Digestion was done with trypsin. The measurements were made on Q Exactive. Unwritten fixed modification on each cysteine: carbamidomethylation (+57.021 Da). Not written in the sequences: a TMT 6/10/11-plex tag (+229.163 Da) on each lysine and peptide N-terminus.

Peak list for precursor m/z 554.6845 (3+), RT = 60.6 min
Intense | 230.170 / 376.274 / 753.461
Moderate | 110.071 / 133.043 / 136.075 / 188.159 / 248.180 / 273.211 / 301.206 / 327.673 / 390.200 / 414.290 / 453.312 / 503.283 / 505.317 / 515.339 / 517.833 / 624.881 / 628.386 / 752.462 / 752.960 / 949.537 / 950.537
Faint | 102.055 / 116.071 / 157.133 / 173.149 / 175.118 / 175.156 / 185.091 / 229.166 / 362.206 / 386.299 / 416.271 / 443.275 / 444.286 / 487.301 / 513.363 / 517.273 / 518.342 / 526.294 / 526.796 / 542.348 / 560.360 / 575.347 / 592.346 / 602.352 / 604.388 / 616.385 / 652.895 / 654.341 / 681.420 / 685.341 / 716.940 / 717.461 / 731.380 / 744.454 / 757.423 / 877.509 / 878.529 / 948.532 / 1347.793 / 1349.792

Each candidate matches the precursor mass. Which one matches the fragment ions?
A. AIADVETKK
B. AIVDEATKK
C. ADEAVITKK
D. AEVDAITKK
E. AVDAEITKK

The answer is B, AIVDEATKK. b and y ions matched: 5 for A, 11 for B, 3 for C, 3 for D and 3 for E.

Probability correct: 99%
Peak labels:
whole tag 230.170
y1 376.274
b1 301.206
y5(2+) 517.833
b4 628.386
b2 414.290
y4(2+) 453.312
a1 273.211
y7(2+) 624.881
y8(2+) 681.420
b5 757.423
imm(E) 102.055
y6(2+) 575.347
b3 513.363
a2 386.299